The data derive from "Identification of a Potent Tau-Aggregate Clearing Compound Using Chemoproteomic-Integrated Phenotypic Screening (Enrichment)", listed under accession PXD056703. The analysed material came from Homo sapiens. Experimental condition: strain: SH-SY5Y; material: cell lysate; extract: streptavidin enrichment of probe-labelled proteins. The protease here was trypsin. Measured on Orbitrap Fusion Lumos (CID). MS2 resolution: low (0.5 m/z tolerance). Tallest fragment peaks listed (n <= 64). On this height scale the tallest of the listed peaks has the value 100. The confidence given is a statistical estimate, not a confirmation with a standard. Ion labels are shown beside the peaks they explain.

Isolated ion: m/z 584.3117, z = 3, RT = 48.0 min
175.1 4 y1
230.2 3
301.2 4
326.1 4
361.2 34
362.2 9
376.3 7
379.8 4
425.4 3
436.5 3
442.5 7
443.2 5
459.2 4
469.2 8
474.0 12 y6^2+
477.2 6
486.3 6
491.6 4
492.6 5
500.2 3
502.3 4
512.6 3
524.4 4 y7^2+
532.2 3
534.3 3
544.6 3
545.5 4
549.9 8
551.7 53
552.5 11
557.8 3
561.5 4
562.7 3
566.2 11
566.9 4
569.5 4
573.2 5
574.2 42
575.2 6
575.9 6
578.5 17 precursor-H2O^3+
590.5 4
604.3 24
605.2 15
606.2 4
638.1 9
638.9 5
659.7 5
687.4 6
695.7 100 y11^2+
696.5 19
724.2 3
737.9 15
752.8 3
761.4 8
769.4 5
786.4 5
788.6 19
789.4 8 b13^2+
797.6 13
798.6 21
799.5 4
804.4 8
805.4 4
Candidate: M[Oxidation]ITTSGPTSEK[TMT6plex]PTR 0.60 / [TMT6plex]-AMGDAEIK[TMT6plex]DGER as its M+1 isotope 0.15
Neutral mass: 1749.913 Da